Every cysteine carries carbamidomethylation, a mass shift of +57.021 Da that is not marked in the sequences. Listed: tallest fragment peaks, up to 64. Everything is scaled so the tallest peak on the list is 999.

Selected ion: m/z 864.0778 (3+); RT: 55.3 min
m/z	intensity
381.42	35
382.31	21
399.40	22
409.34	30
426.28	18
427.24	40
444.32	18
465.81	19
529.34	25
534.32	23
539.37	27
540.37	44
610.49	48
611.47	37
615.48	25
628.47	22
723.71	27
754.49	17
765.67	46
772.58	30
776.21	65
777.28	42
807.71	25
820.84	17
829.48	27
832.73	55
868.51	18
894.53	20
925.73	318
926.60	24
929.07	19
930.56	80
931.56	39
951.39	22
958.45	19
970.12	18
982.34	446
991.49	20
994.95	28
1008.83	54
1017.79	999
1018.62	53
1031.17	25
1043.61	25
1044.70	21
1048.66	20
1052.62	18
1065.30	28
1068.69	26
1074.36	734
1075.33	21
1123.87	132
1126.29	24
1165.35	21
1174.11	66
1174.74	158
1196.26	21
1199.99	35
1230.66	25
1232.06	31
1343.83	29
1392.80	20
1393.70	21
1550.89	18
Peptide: QDTVIALDALSAYWIASHTTEER 0.99
Mods: none
Elemental formula: C114H176N30O39
Calculated monoisotopic mass: 2589.2711 Da
Mass error: -23.0 ppm
Intensity explained: 66%
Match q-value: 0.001
Observed mass: 2589.212 Da
Specificity: one end was not made by the enzyme
Residues whose order the peaks leave open: Q1-D2, D8-Y13, A16-T19, T20-R23
Labelled peaks:
427.24 → b4-NH3
534.32 → y4
539.37 → b5-H2O
615.48 → y10++
628.47 → b6
925.73 → y16++
930.56 → y8
931.56 → y8 iso1
982.34 → y17++
1017.79 → y18++
1043.61 → y9
1074.36 → y19++
1123.87 → y20++
1174.11 → y21++

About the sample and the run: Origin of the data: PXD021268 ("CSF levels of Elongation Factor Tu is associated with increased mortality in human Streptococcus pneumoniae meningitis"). Material from Homo sapiens was analysed. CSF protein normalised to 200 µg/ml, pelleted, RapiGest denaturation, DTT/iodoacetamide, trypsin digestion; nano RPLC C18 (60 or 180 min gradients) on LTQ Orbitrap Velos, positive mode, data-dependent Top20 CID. Experimental condition: material: cerebrospinal fluid; clinical group: pneumococcal meningitis; time: hospital admission, before antibiotics. The digesting enzyme was trypsin. Fragmentation was done with CID. Fragment masses are of low resolution, good to about 0.5 m/z.